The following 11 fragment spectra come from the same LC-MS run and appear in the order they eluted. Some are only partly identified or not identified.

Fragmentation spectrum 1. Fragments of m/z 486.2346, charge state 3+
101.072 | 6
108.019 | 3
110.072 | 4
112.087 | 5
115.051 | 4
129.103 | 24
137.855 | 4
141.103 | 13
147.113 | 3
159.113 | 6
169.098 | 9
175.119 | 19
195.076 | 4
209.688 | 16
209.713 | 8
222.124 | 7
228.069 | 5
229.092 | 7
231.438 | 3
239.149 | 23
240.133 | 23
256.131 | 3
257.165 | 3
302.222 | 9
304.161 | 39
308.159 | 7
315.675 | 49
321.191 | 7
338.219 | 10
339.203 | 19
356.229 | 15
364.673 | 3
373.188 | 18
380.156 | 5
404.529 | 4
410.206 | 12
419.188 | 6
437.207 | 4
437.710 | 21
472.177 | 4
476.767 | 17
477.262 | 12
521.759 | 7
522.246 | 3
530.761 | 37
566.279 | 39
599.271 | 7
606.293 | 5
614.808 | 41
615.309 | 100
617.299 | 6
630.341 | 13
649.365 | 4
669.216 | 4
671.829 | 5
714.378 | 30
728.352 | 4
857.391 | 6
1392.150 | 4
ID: GGNPASVEN(+0.98)GNAGRR (prob. 0.99)
Elemental formula: C56H93N23O23 | Observed mass: 1455.682 Da
Peak assignments:
immonium R-17	112.087
b2	115.051
y1	175.119
b3	229.092
internal PAS	256.131
y6^2	315.675
y7-17^2	364.673
y7^2	373.188
b5-17	380.156
y12^3	410.206
y8^2	437.710
y10-18^2	521.759
y10-17^2	522.246
y10^2	530.761
y11^2	566.279
internal PASVEN(+0.98)	599.271
y12-17^2	606.293
y12^2	614.808
y6	630.341
y13^2	671.829
y7-17	728.352
y8-17	857.391

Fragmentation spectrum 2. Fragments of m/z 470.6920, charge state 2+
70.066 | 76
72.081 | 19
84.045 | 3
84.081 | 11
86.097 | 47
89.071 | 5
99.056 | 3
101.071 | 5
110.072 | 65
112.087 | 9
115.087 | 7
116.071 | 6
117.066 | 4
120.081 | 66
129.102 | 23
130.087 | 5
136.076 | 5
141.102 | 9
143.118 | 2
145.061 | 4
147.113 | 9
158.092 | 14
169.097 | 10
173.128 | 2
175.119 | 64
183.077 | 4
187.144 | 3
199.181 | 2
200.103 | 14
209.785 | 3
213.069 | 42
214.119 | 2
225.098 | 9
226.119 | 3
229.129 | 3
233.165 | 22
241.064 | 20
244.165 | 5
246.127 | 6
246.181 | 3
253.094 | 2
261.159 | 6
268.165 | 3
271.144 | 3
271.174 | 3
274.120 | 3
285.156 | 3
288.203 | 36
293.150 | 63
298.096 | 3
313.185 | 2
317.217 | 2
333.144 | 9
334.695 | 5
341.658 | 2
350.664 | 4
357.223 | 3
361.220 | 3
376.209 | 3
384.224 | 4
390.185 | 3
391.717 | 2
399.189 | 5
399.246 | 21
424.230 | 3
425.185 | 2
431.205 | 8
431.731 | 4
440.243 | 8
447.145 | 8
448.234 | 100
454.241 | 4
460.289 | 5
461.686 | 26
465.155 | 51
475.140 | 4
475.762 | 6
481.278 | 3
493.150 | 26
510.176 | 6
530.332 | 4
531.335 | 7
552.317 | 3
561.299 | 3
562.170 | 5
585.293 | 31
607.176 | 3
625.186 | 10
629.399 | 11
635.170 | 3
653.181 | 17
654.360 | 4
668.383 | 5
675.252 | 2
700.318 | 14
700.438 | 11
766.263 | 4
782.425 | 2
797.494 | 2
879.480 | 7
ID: C(+39.99)PDHC(+57.02)LR (prob. 0.90)
Observed mass: 939.369 Da
Peak assignments:
immonium P	70.066
immonium L/I	86.097
immonium H	110.072
immonium R-17	112.087
y1-17	158.092
y1	175.119
a2	213.069
internal DH-28	225.098
b2	241.064
internal C(+57.02)L-28	246.127
internal DH	253.094
y2-17	271.174
internal C(+57.02)L	274.120
y2	288.203
y4^2	293.150
internal HC(+57.02)	298.096
y5-18^2	341.658
y5^2	350.664
y6-18^2	390.185
y6^2	399.189
y3-17	431.205
y3	448.234
p-18^2	461.686
a4	465.155
b4-18	475.140
b4	493.150
internal PDHC(+57.02)	510.176
y4	585.293
a5	625.186
b5-18	635.170
b5	653.181
y5	700.318
b6	766.263

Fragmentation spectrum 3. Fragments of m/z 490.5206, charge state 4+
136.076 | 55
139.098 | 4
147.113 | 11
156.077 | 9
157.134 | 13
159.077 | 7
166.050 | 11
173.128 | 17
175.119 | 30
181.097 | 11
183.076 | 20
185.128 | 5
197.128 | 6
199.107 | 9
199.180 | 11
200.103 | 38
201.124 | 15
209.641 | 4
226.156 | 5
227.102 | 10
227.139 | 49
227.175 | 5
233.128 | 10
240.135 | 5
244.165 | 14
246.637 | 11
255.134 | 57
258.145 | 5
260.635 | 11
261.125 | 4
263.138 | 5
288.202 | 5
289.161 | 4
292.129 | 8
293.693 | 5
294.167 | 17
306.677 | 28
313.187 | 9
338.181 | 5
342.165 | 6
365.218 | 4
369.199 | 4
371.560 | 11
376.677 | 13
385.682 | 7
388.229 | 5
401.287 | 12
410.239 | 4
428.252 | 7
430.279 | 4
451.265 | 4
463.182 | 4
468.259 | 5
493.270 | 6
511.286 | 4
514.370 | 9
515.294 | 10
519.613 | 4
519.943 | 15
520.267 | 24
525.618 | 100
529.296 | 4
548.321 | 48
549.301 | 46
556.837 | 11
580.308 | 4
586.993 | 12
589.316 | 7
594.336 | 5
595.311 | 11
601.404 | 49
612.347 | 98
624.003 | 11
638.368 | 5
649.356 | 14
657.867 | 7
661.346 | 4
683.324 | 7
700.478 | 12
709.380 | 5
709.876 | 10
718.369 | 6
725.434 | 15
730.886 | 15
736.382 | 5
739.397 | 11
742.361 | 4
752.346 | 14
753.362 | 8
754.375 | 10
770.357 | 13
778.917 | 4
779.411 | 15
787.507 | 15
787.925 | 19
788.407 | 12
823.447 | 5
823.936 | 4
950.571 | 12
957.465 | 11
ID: AQLAPYSDQLRERLAAR with an M+1 precursor (prob. 0.99)
Elemental formula: C84H140N28O26 | Observed mass: 1958.053 Da (M+1 peak)
Peak assignments:
immonium Y	136.076
y1	175.119
b2-17	183.076
b2	200.103
y5^2	293.693
b3	313.187
y9^3	371.560
internal QLAP	410.239
y4	430.279
internal PYSD	463.182
y12^3	493.270
y13^3	525.618
y9-17^2	548.321
y14^3	549.301
y9^2	556.837
y15^3	586.993
y11-17^2	649.356
y11^2	657.867
y12-17^2	730.886
y12^2	739.397
y13-18^2	778.917
y13-17^2	779.411
y13^2	787.925
y14^2	823.447

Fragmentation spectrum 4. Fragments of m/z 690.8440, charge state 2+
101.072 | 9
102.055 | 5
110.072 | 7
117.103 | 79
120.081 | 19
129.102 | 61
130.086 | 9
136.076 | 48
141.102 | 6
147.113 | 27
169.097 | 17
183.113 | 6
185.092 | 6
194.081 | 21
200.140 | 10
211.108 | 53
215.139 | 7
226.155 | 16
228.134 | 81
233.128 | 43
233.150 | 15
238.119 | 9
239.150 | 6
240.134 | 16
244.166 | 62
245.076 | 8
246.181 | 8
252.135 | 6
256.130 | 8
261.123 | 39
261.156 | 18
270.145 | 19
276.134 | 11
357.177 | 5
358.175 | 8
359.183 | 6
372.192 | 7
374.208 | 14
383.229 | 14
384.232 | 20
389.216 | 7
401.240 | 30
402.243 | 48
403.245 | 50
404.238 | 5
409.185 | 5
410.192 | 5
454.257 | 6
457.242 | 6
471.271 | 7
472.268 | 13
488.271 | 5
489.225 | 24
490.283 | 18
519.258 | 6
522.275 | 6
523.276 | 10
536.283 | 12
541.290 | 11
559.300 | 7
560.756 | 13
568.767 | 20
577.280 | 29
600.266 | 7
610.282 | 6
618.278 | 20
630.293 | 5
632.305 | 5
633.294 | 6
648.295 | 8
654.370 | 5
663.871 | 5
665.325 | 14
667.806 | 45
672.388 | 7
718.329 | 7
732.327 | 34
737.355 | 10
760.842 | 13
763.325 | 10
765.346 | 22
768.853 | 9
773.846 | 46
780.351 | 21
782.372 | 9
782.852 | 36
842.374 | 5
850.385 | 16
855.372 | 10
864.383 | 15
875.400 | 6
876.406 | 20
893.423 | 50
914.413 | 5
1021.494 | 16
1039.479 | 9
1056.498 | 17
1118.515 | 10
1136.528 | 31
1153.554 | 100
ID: VQPYLDEFQKN (prob. 0.99)
Elemental formula: C63H93N15O20 | Observed mass: 1379.673 Da
Peak assignments:
immonium Q	101.072
immonium E	102.055
immonium F	120.081
immonium Y	136.076
a2	200.140
b2-17	211.108
b2	228.134
y2	261.156
internal PYL	374.208
y3	389.216
y4-17	519.258
y4	536.283
y9-17^2	568.767
y9^2	577.280
internal PYLDE	618.278
y10-18^2	632.305
y5-17	648.295
y5	665.325
y6-17	763.325
internal PYLDEF	765.346
y6	780.351
y7-17	876.406
y8-17	1039.479
y8	1056.498
y9-17	1136.528
y9	1153.554

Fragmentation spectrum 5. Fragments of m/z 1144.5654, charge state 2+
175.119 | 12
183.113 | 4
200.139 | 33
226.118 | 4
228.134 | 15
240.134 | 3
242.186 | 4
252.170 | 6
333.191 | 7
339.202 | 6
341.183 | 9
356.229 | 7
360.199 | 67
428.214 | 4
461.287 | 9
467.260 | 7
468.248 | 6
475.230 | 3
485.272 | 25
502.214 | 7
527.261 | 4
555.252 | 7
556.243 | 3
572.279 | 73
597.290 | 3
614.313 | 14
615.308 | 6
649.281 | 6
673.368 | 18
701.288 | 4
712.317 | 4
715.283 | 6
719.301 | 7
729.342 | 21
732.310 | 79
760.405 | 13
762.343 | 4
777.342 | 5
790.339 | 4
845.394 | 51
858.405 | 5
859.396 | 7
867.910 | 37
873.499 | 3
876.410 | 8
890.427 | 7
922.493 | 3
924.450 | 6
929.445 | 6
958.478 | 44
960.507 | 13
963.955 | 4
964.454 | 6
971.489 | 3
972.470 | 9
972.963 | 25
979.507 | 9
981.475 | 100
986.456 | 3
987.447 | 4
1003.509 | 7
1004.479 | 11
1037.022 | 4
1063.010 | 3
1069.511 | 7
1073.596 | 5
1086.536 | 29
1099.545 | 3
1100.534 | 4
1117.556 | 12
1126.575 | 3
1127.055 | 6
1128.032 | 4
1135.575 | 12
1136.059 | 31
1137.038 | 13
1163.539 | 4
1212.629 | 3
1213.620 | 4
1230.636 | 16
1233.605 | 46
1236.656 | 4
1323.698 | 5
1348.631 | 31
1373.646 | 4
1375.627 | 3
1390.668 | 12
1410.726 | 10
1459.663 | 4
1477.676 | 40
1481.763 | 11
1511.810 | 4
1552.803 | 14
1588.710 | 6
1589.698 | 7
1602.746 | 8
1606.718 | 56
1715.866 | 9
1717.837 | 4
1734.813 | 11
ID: QSN(+0.98)NKYAASSYLSLSPDKWK (prob. 0.80) / QSNN(+0.98)KYAASSYLSLSPDKWK (prob. 0.10)
Observed mass: 2287.116 Da
Peak assignments, taking the likeliest candidate:
y2	333.191
y3	461.287
b5-18	555.252
b5-17	556.243
y5	673.368
b6-17	719.301
y6	760.405
b7-17	790.339
y16^2	922.493
y8	960.507
y17^2	979.507
y18^2	1037.022
b19-17^2	1063.010
y9	1073.596
p-18^2	1135.575
p-17^2	1136.059
y10	1236.656
y11	1323.698
y12	1410.726
y13	1481.763
y14	1552.803
y15	1715.866

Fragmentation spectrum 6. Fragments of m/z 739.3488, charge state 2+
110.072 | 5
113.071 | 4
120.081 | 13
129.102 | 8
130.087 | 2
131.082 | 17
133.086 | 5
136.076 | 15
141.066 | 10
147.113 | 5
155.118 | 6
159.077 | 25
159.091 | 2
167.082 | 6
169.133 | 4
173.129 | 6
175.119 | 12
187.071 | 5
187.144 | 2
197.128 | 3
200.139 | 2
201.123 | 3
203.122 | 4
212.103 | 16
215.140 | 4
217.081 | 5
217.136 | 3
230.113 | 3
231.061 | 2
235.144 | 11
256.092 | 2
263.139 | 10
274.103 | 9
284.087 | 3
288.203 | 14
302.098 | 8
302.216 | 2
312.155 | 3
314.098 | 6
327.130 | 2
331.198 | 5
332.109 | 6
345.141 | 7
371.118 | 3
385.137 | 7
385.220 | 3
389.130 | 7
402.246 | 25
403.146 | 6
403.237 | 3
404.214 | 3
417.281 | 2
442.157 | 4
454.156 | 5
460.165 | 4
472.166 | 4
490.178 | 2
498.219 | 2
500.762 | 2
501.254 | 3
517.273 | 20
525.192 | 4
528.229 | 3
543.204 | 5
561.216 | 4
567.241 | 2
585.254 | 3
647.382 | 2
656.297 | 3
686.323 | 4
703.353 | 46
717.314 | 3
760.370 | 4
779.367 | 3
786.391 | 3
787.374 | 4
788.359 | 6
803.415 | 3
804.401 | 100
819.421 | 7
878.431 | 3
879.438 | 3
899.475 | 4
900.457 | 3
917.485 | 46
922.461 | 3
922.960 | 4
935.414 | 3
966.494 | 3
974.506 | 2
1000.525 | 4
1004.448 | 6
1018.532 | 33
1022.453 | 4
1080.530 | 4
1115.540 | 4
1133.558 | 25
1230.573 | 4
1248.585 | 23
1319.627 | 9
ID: ASADDTLTWN(+0.98)NLR (prob. 0.95) / ASADDTLTWNN(+0.98)LR (prob. 0.05)
Elemental formula: C62H96N18O24 | Observed mass: 1476.683 Da
Peak assignments, taking the likeliest candidate:
a2	131.082
b2-18	141.066
b2	159.077
immonium W	159.091
y1	175.119
internal AD	187.071
internal TL-28	187.144
internal TL-18	197.128
b3-18	212.103
internal TL	215.140
internal DT	217.081
b3	230.113
internal DD	231.061
internal SAD-18	256.092
internal SAD	274.103
y2	288.203
internal ADD	302.098
internal DDT-18	314.098
b4-18	327.130
internal DDT	332.109
b4	345.141
y3-17	385.220
internal SADD	389.130
y3	402.246
internal ADDT	403.146
b5-18	442.157
b5	460.165
y8-18^2	500.762
y8-17^2	501.254
y4	517.273
b6-18	543.204
b6	561.216
y5-17	686.323
y5	703.353
y6-18	786.391
y6-17	787.374
y6	804.401
y7-18	899.475
y7-17	900.457
y7	917.485
y8-18	1000.525
y8	1018.532
y9-18	1115.540
y9	1133.558
y10-18	1230.573
y10	1248.585
y11	1319.627

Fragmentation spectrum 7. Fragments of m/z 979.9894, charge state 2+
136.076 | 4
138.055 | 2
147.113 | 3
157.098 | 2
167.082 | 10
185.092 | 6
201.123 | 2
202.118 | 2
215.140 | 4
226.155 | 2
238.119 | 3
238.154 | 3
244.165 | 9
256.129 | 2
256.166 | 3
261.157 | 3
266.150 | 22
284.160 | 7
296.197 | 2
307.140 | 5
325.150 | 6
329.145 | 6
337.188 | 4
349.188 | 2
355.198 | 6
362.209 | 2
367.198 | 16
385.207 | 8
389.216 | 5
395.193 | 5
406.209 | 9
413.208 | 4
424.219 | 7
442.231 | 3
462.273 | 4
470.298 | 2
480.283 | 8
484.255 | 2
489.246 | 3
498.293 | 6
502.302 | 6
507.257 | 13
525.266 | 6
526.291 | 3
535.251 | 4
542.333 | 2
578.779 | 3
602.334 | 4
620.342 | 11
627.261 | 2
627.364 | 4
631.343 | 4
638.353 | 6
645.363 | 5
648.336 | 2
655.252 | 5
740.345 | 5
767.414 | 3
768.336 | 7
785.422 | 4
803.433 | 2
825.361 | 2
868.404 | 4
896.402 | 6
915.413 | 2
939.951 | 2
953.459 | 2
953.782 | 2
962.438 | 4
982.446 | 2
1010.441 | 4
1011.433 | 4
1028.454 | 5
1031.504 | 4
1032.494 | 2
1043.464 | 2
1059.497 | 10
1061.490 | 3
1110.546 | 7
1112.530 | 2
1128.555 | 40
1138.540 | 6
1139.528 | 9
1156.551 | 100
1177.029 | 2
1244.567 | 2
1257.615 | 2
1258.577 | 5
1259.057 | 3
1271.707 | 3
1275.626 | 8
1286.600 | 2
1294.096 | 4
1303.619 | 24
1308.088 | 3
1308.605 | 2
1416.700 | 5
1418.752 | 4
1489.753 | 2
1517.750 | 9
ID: SAPSVTLFPPSS(+27.99)EELGANK (prob. 0.85)
Elemental formula: C86H135N21O31 | Observed mass: 1957.964 Da
Peak assignments:
y1	147.113
b3-18	238.119
b3	256.129
y2	261.157
internal PSV-18	266.150
internal PSV	284.160
b4-18	325.150
internal APSV	355.198
internal TLF	362.209
internal PSVT	385.207
y4	389.216
b5-18	424.219
b5	442.231
internal PSVTL	498.293
y5	502.302
b6-18	525.266
y11^2	578.779
y6	631.343
b7-18	638.353
internal PSVTLF	645.363
b8-18	785.422
b8	803.433
y9	962.438
y10	1059.497
y11-18	1138.540
y11-17	1139.528
y11	1156.551
y12-17	1286.600
y12	1303.619
y13	1416.700
y14	1517.750

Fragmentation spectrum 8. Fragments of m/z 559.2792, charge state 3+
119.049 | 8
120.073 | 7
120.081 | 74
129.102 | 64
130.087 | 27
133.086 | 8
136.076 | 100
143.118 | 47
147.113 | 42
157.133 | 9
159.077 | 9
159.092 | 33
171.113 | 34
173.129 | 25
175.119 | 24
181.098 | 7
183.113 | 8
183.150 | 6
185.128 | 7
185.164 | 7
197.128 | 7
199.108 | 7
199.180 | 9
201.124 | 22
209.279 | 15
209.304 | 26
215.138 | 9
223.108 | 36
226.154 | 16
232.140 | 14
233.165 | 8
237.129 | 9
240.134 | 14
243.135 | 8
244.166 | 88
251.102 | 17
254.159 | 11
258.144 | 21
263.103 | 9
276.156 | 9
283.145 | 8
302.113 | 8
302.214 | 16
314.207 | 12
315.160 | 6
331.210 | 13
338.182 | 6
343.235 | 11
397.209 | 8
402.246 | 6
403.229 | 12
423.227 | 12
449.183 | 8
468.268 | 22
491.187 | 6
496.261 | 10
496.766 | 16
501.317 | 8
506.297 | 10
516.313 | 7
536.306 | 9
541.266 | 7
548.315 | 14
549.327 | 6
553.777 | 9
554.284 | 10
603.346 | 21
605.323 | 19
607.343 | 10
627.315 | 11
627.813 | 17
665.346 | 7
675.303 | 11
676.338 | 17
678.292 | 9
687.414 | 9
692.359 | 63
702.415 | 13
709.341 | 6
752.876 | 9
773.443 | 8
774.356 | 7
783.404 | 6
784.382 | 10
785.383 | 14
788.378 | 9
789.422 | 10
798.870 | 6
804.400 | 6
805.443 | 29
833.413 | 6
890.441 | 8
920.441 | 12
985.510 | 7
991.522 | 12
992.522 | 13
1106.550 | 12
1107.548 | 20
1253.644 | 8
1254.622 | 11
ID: VASYFDWISHHVGR with an M+2 precursor (prob. 0.99)
Elemental formula: C78H108N22O20 | Observed mass: 1674.816 Da (M+2 peak)
Peak assignments:
immonium F	120.081
immonium Y	136.076
a2	143.118
immonium W	159.092
b2	171.113
y1	175.119
y2	232.140
b3-18	240.134
b3	258.144
y3	331.210
internal ISH	338.182
y7^2	403.229
internal FDW	449.183
y4	468.268
y8^2	496.261
y8^2 13C	496.766
y9^2	553.777
y9^2 13C	554.284
y5	605.323
y10^2	627.315
y10^2 13C	627.813
y6	692.359
y7	805.443
y8	991.522
y8 13C	992.522
y9	1106.550
y9 13C	1107.548

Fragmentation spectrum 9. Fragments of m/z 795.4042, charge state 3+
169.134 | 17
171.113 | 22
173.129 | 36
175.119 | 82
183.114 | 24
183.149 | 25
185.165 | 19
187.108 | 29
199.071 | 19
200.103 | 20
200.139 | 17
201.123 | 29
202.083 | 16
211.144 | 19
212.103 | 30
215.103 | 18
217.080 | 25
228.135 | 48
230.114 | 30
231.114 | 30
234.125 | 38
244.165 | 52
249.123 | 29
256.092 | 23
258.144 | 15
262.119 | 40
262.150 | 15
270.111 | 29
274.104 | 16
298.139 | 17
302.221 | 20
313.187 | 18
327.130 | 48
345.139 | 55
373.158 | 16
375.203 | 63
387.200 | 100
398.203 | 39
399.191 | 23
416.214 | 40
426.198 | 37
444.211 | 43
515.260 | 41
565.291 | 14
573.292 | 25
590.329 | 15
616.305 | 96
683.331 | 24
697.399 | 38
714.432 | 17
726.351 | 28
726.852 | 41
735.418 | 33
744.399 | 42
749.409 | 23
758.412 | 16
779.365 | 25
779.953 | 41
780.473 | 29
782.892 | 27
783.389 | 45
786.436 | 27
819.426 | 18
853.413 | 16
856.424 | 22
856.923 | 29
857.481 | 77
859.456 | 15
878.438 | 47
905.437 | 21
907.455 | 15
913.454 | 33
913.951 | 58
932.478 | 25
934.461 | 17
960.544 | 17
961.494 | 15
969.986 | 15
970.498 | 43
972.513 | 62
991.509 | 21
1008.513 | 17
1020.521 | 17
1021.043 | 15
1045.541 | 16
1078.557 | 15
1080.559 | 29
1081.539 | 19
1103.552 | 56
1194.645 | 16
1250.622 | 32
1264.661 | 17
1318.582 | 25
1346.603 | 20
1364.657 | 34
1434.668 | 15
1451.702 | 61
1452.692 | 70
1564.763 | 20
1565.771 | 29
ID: AGTDVINFLSNFMDLKTQPDR with an M+2 precursor (prob. 0.85)
Elemental formula: C104H164N28O34S | Observed mass: 2383.191 Da (M+2 peak)
Peak assignments:
y1	175.119
b3-18	212.103
b3	230.114
y4-18^2	249.123
internal GTD-18	256.092
internal GTD	274.104
b4-18	327.130
b4	345.139
internal INF	375.203
y3	387.200
a5	416.214
b5-18	426.198
b5	444.211
y4	515.260
y5	616.305
y12^2	726.351
y12^2 13C	726.852
y6	744.399
y13^2	782.892
y13^2 13C	783.389
y14^2	856.424
y14^2 13C	856.923
y7	857.481
y15^2	913.454
y15^2 13C	913.951
b17^2	934.461
y16-17^2	961.494
y16^2	969.986
y8	972.513
y9	1103.552
y10	1250.622
y11	1364.657
y12-17	1434.668
y12	1451.702
y13	1564.763
y13 13C	1565.771

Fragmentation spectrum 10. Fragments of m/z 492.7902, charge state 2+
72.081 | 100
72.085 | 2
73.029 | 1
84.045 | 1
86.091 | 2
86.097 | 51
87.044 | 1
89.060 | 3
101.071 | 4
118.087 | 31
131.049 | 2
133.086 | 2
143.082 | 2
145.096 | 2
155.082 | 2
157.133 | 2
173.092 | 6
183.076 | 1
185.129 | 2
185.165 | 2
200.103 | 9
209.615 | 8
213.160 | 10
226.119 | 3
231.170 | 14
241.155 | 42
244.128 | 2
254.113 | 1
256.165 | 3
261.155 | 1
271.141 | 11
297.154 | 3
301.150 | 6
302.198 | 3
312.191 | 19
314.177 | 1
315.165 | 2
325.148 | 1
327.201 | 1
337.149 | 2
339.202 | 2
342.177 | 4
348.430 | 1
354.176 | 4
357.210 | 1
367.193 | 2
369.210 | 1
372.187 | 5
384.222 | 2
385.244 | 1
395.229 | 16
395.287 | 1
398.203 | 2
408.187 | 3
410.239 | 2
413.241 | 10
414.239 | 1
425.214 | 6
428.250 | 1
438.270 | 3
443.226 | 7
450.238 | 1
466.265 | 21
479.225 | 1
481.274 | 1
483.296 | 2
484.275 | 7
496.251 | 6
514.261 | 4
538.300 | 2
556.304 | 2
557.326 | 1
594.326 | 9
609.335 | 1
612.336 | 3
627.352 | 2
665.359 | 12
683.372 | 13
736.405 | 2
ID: (+27.99)-LVATAQAALV (prob. 0.90)
Elemental formula: C44H77N11O14 | Observed mass: 983.566 Da
Peak assignments:
immonium V	72.081
immonium Q-17	84.045
immonium L/I	86.097
immonium Q	101.071
y1	118.087
internal AA	143.082
internal AT-28	145.096
internal AT-18	155.082
internal AL-28	157.133
internal AT	173.092
internal AL	185.129
internal AQ	200.103
a2	213.160
internal ATA-18	226.119
y2	231.170
b2	241.155
internal ATA	244.128
internal AAL	256.165
internal AQA	271.141
internal TAQ	301.150
b3	312.191
internal AQAA	342.177
internal ATAQ	372.187
internal QAAL	384.222
a4	385.244
b4-18	395.229
b4	413.241
b5-18	466.265
b5	484.275
b6-18	594.326
b6	612.336
b7-18	665.359
b7	683.372
b8-18	736.405

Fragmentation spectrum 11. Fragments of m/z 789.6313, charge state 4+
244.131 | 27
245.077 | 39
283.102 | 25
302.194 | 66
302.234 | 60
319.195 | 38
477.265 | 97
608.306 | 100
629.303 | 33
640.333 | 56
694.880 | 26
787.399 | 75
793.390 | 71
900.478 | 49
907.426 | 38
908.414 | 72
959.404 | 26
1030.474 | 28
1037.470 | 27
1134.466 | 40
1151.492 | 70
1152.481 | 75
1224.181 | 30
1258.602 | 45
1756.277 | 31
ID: KDPEGLFLQDNIVAEFSVDEN(+0.98)GQMSATAK with an M+1 precursor (prob. 0.65) / KDPEGLFLQDNIVAEFSVDENGQMSATAK with an M+2 precursor (prob. 0.20)
Observed mass: 3154.496 Da (M+1 peak)
Peak assignments, taking the likeliest candidate:
b2	244.131
internal DE	245.077
y3	319.195
y5	477.265
y6	608.306
b11^2	629.303
b6	640.333
b7	787.399
y8	793.390
b8	900.478
y9	908.414
y10	1037.470
y11-18	1134.466
y11	1152.481

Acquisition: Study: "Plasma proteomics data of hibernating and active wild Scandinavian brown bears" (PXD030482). Sample organism: Ursus arctos arctos. EDTA plasma denatured with deoxycholate, reduced, alkylated, 50K MWCO filtration, permeate trypsin digested, StageTip desalted; nanoLC (C18, 60 min gradient) Q Exactive HF, data-dependent top-20 HCD, positive mode. Sample details: material: blood plasma (EDTA); extract: 50K MWCO filter permeate. Protease for the digest: trypsin. Fragmentation by HCD; spectra measured on Q Exactive HF.